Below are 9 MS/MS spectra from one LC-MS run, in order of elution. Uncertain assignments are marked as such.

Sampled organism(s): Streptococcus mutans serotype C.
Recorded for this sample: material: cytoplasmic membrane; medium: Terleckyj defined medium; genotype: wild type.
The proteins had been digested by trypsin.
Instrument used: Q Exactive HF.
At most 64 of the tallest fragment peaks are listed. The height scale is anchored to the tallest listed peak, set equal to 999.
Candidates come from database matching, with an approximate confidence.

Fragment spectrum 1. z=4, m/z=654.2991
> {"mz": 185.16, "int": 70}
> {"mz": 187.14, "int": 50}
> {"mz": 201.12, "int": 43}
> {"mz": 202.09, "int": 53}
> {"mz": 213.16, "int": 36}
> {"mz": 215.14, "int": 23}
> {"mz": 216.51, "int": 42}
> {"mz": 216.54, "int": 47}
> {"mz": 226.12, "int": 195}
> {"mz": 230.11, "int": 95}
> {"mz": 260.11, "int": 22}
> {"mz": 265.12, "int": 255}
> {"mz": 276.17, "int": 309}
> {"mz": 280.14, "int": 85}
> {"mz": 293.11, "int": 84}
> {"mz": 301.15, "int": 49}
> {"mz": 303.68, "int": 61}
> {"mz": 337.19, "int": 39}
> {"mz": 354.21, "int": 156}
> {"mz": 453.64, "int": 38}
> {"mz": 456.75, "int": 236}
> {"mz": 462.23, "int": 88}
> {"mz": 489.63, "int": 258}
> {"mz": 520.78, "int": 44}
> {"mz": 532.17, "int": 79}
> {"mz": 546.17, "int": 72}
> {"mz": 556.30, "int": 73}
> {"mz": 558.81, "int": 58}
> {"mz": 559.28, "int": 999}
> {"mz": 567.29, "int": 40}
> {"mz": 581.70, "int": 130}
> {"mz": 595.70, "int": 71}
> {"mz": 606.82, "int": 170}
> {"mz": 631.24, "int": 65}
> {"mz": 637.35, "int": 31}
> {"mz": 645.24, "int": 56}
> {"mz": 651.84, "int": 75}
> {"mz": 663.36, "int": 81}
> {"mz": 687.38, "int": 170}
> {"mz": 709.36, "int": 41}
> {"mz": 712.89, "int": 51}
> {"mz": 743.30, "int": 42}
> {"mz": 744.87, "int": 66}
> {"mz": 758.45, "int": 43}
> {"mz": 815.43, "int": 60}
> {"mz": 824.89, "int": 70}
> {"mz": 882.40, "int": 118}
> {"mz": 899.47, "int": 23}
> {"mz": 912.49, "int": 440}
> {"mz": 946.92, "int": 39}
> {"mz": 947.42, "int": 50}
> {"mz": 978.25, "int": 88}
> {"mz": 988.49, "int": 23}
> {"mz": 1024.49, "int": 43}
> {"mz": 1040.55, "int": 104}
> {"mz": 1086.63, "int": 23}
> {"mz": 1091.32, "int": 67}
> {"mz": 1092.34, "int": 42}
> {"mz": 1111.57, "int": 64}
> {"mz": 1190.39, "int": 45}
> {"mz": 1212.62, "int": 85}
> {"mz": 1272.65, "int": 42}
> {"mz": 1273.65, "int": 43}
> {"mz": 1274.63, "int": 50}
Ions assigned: 185.16 [int. LV-CO], 187.14 [int. IT-CO], 213.16 [int. LV], 215.14 [int. IT], 226.12 [int. PQ], 230.11 [int. TAG], 265.12 [a2], 276.17 [y2], 280.14 [y5 2+], 293.11 [b2], 301.15 [int. TAGA], 354.21 [int. PQK], 456.75 [y8 2+], 462.23 [y4], 520.78 [y10 2+], 556.30 [y11 2+], 559.28 [y5], 606.82 [y12 2+], 663.36 [y13 2+], 687.38 [y6], 712.89 [y14 2+], 815.43 [y7], 912.49 [y8], 978.25 [b8], 988.49 [y19 2+], 1040.55 [y10], 1091.32 [b9], 1111.57 [y11], 1190.39 [b10], 1212.62 [y12]
Possible identities:
1. YEDC(+57.02)ADADLVVITAGAPQKPGETR and a calcium ion in place of two protons (+37.947 Da), position not fixed by the fragments, high
Observed mass: 2613.167 Da

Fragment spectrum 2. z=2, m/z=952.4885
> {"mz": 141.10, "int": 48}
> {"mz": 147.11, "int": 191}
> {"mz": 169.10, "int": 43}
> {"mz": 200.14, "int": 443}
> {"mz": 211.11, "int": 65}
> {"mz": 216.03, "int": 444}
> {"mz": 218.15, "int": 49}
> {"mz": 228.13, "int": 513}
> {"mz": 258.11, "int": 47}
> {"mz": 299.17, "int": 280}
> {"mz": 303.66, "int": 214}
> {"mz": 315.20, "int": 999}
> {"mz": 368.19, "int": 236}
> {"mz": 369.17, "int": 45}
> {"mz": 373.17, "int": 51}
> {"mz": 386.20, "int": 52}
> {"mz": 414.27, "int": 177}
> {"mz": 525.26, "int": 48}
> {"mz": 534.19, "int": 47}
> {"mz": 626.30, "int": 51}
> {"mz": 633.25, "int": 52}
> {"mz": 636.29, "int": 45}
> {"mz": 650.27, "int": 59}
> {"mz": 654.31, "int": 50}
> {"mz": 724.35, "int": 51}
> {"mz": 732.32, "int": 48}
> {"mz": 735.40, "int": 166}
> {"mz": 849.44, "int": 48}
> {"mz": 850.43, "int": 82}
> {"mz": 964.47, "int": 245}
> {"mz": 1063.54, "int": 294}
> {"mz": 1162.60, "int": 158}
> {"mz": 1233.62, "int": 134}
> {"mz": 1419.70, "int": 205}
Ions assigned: 141.10 [int. PA-CO], 147.11 [y1], 169.10 [int. PA], 200.14 [a2], 211.11 [b2-NH3], 218.15 [y2], 228.13 [b2], 258.11 [int. DAA], 299.17 [b3], 315.20 [y3], 368.19 [b4-H2O], 369.17 [b4-NH3], 373.17 [int. ASVD], 386.20 [b4], 414.27 [y4], 654.31 [b7-NH3], 724.35 [b8-H2O], 735.40 [y7], 850.43 [y8], 964.47 [y9], 1063.54 [y10], 1162.60 [y11], 1233.62 [y12], 1419.70 [y14]
Possible identities:
1. NLASVDAAVVNN(+0.98)SYAVPAK, moderate
2. NLASVDAAVVN(+0.98)NSYAVPAK, very low
The site of the modification is ambiguous.
Observed mass: 1902.962 Da

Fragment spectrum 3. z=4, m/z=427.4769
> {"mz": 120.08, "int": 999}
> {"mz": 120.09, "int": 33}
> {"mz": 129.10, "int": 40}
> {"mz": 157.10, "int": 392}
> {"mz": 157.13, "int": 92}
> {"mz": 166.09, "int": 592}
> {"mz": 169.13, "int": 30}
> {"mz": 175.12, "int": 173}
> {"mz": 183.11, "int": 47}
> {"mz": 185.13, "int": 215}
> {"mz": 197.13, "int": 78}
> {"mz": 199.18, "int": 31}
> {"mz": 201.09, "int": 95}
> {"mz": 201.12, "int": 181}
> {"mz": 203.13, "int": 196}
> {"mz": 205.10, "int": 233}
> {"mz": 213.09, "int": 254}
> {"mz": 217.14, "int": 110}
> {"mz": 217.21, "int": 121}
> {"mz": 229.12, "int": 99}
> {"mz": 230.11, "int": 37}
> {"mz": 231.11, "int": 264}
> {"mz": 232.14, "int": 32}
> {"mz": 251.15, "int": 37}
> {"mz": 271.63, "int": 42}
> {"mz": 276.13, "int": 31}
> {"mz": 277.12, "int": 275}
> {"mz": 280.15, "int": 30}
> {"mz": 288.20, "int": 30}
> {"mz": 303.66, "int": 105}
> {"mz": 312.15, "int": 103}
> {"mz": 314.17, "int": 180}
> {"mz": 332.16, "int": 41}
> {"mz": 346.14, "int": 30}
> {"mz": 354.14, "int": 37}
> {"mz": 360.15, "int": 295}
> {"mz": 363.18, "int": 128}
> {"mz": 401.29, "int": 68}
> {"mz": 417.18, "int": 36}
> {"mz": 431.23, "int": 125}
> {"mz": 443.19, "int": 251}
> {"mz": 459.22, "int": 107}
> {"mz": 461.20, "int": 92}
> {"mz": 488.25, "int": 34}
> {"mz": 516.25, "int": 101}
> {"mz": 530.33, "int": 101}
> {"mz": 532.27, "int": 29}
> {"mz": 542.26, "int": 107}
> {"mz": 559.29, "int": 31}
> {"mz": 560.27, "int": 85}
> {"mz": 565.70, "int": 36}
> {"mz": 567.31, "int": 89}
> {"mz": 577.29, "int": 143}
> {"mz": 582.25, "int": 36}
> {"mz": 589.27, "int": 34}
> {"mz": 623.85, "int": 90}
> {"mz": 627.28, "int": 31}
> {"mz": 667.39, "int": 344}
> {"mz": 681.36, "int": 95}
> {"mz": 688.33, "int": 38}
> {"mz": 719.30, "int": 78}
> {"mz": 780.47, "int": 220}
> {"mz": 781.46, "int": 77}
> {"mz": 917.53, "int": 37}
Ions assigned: 175.12 [y1], 205.10 [a2], 288.20 [y2], 354.14 [int. TN(+0.98)H], 401.29 [y3], 443.19 [b4-H2O], 461.20 [b4], 530.33 [y4], 567.31 [y9 2+], 623.85 [y10 2+], 667.39 [y5], 681.36 [y11 2+], 780.47 [y6], 917.53 [y7]
Possible identities:
1. TMLDLTN(+0.98)HIHELLR, high
Formula: C74H123N21O23S; Error: -2.1 ppm; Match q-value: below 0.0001; Observed mass: 1705.878 Da; Order not shown by the fragments: T1-L3, T6-N7

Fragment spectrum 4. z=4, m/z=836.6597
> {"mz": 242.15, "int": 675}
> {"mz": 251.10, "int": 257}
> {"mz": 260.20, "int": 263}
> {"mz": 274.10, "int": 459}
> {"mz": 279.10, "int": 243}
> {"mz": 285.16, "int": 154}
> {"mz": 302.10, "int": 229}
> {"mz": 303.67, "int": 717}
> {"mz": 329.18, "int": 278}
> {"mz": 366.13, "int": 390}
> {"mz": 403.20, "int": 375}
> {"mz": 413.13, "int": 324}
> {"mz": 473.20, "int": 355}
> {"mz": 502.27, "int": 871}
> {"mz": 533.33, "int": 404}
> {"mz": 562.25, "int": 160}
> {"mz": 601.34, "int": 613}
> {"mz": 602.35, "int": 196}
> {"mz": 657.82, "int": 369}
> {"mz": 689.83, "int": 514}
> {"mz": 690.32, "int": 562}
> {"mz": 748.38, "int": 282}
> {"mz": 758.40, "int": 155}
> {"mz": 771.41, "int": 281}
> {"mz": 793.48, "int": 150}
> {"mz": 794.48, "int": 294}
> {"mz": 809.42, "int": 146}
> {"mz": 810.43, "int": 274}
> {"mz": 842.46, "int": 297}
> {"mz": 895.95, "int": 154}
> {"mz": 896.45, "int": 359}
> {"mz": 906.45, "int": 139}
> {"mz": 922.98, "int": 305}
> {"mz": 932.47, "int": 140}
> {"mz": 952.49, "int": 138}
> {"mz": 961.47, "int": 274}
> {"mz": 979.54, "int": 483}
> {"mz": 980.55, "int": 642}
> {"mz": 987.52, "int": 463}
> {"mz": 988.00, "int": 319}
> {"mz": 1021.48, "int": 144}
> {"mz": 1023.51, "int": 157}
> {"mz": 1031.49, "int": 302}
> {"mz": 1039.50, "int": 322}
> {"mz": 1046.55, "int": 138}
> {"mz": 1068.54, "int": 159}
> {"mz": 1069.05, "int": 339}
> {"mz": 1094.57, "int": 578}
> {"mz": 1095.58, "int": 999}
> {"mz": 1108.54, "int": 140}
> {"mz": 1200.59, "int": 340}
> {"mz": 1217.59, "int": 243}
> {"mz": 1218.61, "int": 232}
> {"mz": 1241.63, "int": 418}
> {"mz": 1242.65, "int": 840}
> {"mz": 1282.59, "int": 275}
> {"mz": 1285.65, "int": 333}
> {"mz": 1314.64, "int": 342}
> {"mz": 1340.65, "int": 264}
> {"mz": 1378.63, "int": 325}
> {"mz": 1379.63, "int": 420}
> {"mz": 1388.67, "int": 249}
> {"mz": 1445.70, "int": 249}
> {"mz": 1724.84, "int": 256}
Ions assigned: 242.15 [b2], 274.10 [int. DAS], 329.18 [b3], 366.13 [int. SYD], 403.20 [y3], 473.20 [int. PPYD], 502.27 [y4], 601.34 [y5], 657.82 [y12-CH4SO 2+], 689.83 [y12 2+], 690.32 [y12 2+ iso1], 748.38 [y6], 906.45 [y8], 1021.48 [y9], 1217.59 [y11-CH4SO], 1314.64 [y12-CH4SO], 1378.63 [y12], 1379.63 [y12 iso1], 1388.67 [b12-NH3]
Possible identities:
1. IQSYDLTILEDNKHFFPPYDASM(+15.99)VVNNR as its M+1 isotope, high
Formula: C150H224N38O47S; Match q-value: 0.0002; Observed mass: 3342.610 Da (M+1 peak); Order not shown by the fragments: I1-Q2, Y4-F16, P17-Y19, A21-S22, N26-R28

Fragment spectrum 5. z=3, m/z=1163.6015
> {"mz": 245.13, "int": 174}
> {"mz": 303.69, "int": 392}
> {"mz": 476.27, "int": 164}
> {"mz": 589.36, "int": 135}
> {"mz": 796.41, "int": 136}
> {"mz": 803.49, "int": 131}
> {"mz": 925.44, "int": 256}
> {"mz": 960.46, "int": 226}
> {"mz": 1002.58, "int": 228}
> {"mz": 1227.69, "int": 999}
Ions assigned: 245.13 [int. PF], 476.27 [y4], 589.36 [y5], 803.49 [y7], 960.46 [b16 2+], 1002.58 [y9], 1227.69 [y11]
Possible identities:
1. FDPFILLNHHQIDEEAINNPQAQTIIDTLK as its M+1 isotope, very low
2. FDPFILLN(+0.98)HHQIDEEAINNPQAQTIIDTLK, very low
Deamidation and a 13C precursor both add about 1 Da.
Observed mass: 3487.783 Da (M+1 peak)

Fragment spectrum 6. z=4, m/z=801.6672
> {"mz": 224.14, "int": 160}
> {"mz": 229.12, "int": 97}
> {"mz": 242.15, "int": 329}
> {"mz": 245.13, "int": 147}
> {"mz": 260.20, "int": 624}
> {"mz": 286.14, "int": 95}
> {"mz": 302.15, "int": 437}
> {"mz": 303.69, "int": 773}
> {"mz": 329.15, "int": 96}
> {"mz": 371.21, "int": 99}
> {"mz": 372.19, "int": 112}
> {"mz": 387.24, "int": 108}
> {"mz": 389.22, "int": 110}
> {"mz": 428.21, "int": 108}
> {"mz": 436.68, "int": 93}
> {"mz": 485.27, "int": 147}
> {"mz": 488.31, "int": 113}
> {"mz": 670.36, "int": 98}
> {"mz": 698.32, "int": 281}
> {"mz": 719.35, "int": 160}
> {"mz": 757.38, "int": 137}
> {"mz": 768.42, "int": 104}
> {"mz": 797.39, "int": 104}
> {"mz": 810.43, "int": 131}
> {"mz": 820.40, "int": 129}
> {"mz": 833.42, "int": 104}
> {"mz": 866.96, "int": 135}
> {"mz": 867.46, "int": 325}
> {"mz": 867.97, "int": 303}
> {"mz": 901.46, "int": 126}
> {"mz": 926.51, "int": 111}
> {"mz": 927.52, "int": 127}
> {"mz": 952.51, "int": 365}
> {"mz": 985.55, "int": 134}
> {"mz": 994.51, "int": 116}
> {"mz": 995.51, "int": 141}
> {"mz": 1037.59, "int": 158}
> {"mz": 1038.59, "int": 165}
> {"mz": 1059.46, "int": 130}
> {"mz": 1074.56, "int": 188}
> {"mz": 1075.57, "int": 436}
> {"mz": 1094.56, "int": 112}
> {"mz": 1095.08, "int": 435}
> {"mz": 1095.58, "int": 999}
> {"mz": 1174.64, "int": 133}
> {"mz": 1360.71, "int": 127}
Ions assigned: 224.14 [b2-H2O], 242.15 [b2], 260.20 [y2], 371.21 [b3-H2O], 372.19 [b3-NH3], 389.22 [b3], 485.27 [b4-NH3], 488.31 [y4], 757.38 [b7-H2O], 1037.59 [y9], 1038.59 [y9 iso1]
Possible identities:
1. QIFLASDPDREGEAISWHLAHILDLDLK as its M+1 isotope, low
Observed mass: 3202.640 Da (M+1 peak)

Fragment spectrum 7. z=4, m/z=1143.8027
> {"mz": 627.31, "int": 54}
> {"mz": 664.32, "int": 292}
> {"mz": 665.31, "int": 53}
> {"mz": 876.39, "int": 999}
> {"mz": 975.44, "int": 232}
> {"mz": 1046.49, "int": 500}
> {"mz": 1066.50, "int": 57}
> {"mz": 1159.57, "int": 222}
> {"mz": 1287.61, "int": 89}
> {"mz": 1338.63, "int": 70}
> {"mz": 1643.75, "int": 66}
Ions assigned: 627.31 [b12 2+], 664.32 [y4], 876.39 [y6], 975.44 [y7], 1046.49 [y8], 1066.50 [b10-NH3], 1159.57 [y9], 1287.61 [y10]
Possible identities:
1. QLVQAYHDAGIGVIMDVVYNHTYSSTDSAFQLAVPDYYYR as its M+2 isotope, low
2. QLVQAYHDAGIGVIMDVVYN(+0.98)HTYSSTDSAFQLAVPDYYYR as its M+1 isotope, very low
Deamidation and a 13C precursor both add about 1 Da.
Observed mass: 4571.182 Da (M+2 peak)

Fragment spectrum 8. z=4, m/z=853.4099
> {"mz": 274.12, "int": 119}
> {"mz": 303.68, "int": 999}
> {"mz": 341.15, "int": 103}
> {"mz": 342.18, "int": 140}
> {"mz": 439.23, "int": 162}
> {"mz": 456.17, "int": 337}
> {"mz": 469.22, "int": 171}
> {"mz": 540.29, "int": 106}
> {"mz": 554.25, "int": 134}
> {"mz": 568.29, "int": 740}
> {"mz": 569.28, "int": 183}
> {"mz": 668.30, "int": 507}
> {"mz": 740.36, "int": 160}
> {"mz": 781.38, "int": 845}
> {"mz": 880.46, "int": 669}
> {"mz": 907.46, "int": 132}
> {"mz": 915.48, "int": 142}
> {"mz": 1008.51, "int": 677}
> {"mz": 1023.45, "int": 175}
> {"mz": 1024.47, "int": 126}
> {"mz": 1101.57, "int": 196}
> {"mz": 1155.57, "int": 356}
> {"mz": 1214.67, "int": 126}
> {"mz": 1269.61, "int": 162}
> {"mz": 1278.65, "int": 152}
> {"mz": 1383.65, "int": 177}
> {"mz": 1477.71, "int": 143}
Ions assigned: 274.12 [int. SW], 342.18 [int. INN], 439.23 [y3], 456.17 [int. PQDD], 469.22 [b4], 554.25 [y4], 568.29 [b5], 569.28 [y9-H2O 2+], 668.30 [y5], 740.36 [y12-NH3 2+], 781.38 [y6], 880.46 [y7], 1008.51 [y8], 1023.45 [b9], 1155.57 [y9], 1269.61 [y10], 1383.65 [y11], 1477.71 [b13]
Possible identities:
1. AHLM(+15.99)VPQDDINNLYSWLNNFQVLNDTYR as its M+1 isotope, moderate
Observed mass: 3409.610 Da (M+1 peak)

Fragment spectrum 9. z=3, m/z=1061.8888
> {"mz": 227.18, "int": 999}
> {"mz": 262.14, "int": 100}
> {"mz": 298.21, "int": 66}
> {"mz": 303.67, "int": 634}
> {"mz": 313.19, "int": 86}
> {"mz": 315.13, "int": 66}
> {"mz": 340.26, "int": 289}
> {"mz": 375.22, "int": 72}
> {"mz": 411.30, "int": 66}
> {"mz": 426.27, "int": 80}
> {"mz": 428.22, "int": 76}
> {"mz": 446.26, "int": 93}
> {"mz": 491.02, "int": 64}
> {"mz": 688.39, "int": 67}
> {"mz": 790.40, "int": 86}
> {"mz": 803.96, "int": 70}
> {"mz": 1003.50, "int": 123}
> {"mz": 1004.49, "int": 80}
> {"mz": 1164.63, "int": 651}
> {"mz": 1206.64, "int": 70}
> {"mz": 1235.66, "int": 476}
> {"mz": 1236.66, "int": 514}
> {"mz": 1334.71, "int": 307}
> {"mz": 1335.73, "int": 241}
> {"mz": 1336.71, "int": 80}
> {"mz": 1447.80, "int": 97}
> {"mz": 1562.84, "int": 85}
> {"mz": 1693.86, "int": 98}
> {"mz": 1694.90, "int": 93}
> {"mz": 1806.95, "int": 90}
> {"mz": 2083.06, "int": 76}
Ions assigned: 227.18 [b2], 262.14 [y2], 298.21 [int. IIA], 313.19 [int. IAQ], 315.13 [int. AQD], 340.26 [b3], 375.22 [y3], 411.30 [b4], 426.27 [int. IIAQ], 446.26 [y4], 688.39 [y6], 1164.63 [y10], 1235.66 [y11], 1236.66 [y11 iso1], 1334.71 [y12], 1447.80 [y13], 1562.84 [y14], 1693.86 [y15], 1806.95 [y16], 2083.06 [y18]
Possible identities:
1. IIIAQDVESMFELMN(+0.98)LVAPEHLEIAIDK as its M+1 isotope, moderate
2. IIIAQDVESMFELMNLVAPEHLEIAIDK as its M+2 isotope, very low
Deamidation and a 13C precursor both add about 1 Da.
Observed mass: 3182.645 Da (M+1 peak)